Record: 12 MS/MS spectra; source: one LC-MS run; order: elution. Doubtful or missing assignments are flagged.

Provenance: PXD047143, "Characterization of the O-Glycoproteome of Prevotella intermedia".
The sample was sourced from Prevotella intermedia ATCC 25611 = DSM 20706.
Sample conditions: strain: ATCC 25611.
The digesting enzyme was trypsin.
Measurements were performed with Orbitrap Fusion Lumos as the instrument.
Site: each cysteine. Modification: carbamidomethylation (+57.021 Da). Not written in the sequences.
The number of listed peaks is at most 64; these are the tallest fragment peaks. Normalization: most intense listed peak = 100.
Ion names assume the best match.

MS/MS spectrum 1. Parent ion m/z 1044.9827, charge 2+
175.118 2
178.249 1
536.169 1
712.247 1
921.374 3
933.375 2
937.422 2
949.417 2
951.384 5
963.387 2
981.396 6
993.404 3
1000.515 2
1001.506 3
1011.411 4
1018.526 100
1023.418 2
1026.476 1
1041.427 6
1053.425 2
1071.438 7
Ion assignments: 175.118 y1+ +R | 1018.526 y8+ | 1071.438 b9+ | 1001.506 y8-NH3+ | 1053.425 b9-H2O+ | 949.417 b16-NH3++
Peptide: EDMHRMAEANRAFAHFR (confidence 0.55)

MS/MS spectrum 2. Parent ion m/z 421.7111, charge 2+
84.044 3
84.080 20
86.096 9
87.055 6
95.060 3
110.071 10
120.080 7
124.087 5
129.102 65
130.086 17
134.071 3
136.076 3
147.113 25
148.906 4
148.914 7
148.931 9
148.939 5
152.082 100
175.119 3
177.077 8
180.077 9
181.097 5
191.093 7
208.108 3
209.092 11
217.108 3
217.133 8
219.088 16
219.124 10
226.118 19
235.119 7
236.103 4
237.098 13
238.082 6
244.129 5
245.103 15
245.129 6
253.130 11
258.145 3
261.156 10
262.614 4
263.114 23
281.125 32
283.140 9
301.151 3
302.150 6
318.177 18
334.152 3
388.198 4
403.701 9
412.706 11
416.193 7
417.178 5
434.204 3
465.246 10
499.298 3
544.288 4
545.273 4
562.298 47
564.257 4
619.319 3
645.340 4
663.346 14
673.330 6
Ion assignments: no ion series assigned
Peptide: unknown

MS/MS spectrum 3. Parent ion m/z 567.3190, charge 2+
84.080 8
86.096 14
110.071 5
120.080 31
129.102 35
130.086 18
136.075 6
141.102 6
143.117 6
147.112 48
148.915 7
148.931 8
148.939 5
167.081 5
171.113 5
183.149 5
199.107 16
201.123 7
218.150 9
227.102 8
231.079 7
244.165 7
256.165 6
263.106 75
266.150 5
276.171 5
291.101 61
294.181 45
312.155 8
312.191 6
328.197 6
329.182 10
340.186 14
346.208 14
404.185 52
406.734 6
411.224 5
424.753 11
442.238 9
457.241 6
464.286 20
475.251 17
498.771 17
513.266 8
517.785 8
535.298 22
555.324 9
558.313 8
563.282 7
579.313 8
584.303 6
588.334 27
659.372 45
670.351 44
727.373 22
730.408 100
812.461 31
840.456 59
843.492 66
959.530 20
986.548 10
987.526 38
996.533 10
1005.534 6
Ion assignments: no ion series assigned
Peptide: unidentified

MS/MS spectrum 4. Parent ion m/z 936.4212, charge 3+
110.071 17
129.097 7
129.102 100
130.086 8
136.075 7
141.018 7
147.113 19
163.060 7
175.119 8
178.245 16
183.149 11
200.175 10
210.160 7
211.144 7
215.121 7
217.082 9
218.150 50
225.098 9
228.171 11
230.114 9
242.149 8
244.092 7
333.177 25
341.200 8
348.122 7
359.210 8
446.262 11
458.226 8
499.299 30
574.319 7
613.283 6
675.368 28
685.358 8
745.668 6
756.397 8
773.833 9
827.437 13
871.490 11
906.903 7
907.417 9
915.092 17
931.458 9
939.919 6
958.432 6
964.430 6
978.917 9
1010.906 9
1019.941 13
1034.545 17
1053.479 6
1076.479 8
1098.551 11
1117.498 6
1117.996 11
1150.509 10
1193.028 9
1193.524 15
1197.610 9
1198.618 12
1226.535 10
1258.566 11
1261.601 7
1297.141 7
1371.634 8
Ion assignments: 147.113 y1+ +K | 218.150 y2+ +A | 333.177 y3+ +D | 446.262 y4+ +L | 574.319 y5+ +Q | 675.368 y6+ +T | 1098.551 y9+ +YM[+15.9949]I | 1261.601 y10+ +Y | 228.171 b2+ +KV | 359.210 b3+ +M | 931.458 b8+ | 1193.524 b10+ +M[+15.9949]D | 773.833 b13++ +ESH | 129.102 y1-H2O+ | 130.086 y1-NH3+ | 215.121 y4-NH3++ | 871.490 y8-CH4SO+ | 1197.610 y10-CH4SO+ | 210.160 b2-H2O+ | 211.144 b2-NH3+ | 341.200 b3-H2O+ | 1258.566 b11-CH4SO+ | 200.175 a2+ | 915.092 precursor-CH4SO+++ | 348.122 MSE internal | 458.226 SELQ internal | 110.071 H immonium | 136.075 Y immonium | 1198.618 y10-CH4SO+ iso1
Peptide: KVMSELQDM[+15.9949]DESHYYM[+15.9949]ITQLDAK (confidence 0.98)

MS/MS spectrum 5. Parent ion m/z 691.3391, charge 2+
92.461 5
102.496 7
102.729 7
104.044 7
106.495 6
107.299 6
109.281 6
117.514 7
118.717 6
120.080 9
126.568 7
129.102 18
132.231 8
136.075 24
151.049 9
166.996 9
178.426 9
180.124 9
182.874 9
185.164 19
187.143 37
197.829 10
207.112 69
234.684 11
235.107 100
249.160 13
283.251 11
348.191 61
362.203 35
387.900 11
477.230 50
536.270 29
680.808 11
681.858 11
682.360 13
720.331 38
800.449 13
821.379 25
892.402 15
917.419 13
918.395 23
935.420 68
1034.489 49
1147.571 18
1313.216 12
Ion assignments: no ion series assigned
Peptide: no confident match

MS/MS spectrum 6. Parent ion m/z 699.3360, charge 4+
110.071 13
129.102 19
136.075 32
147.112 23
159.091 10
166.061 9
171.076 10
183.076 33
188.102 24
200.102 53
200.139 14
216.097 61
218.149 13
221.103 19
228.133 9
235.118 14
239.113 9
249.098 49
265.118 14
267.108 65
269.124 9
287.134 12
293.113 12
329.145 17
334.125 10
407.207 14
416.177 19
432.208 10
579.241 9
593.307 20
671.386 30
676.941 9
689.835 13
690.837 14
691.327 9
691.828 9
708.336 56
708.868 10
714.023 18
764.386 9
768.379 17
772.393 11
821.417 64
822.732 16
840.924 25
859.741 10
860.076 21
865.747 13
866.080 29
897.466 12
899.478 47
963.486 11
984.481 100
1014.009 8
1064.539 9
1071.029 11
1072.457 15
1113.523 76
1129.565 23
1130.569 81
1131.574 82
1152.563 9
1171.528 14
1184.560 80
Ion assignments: 147.112 y1+ +K | 218.149 y2+ +A | 671.386 y6+ | 899.478 y8+ +PM | 772.393 y15++ | 840.924 y16++ +H | 897.466 y17++ +L | 714.023 y20+++ +NTM | 768.379 y21+++ +Y | 822.732 y22+++ +Y | 865.747 y23+++ +E | 200.102 b2+ +AQ | 329.145 b3+ +E | 129.102 y1-H2O+ | 200.139 y2-H2O+ | 183.076 b2-NH3+ | 110.071 H immonium | 136.075 Y immonium | 159.091 W immonium | 866.080 y23+++ iso1
Peptide: AQEYYNTMLHQGGPAPHPMPGWLAK (confidence 0.90)
Likely interfering peptide: NTAEYIDSVMTR (2+, m/z 700.33): 216.097 b2+ | 287.134 b3+ | 407.207 y3+ | 416.177 b4+ | 579.241 b5+ | 593.307 y5+ | 708.336 y6+ | 821.417 y7+ | 984.481 y8+ | 1113.523 y9+ | 1184.560 y10+

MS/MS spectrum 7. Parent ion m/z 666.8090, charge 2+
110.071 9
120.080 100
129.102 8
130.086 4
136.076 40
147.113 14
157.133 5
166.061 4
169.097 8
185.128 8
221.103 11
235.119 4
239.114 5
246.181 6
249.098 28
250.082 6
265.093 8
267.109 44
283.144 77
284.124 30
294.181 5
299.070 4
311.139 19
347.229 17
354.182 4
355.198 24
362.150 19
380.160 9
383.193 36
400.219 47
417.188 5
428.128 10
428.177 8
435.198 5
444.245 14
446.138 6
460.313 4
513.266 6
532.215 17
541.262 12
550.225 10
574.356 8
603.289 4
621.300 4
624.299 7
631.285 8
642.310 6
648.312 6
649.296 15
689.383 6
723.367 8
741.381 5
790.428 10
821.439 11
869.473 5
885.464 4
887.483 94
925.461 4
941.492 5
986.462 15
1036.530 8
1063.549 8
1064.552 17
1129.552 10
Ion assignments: no ion series assigned
Peptide: no reliable match

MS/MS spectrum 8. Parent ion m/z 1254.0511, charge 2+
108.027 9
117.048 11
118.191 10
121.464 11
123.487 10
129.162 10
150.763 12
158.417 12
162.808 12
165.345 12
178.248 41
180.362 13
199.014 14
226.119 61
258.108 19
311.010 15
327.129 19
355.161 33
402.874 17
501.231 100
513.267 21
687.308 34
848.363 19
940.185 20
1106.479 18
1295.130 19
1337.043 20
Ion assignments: no ion series assigned
Peptide: no peptide assigned

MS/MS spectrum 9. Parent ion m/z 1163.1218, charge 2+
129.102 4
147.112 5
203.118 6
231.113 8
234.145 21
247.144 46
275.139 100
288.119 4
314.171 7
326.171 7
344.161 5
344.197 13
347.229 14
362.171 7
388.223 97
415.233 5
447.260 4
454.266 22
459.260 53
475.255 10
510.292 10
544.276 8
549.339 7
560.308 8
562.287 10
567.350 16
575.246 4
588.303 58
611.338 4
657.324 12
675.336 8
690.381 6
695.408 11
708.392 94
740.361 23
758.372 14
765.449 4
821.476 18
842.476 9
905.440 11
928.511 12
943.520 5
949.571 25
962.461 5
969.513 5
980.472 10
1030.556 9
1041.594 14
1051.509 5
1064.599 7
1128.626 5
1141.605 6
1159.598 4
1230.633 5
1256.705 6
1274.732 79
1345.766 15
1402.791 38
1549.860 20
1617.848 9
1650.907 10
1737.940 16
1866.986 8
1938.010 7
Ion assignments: no ion series assigned
Peptide: none found

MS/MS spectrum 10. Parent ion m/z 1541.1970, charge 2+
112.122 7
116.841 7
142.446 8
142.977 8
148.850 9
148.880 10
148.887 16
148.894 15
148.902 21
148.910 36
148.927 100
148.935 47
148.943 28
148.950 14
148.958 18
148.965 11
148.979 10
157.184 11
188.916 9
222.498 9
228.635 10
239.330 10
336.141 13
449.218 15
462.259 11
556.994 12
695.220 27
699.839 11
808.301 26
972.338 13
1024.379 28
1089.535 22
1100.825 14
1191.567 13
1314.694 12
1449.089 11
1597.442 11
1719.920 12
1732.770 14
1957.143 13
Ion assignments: no ion series assigned
Peptide: not identified

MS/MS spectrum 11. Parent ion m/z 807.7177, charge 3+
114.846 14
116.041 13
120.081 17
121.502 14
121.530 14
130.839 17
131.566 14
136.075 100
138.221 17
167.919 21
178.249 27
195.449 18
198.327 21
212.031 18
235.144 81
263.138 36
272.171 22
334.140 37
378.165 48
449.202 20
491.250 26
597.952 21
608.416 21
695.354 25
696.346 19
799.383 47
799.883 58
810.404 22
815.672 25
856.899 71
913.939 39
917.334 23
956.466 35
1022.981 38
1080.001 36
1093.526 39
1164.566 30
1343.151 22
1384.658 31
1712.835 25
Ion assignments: no ion series assigned
Peptide: unknown

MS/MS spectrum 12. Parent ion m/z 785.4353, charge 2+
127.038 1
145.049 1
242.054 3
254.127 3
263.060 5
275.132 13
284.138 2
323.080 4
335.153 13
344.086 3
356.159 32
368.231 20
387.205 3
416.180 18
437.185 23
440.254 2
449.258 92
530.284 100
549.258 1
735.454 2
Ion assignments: no ion series assigned
Peptide: unidentified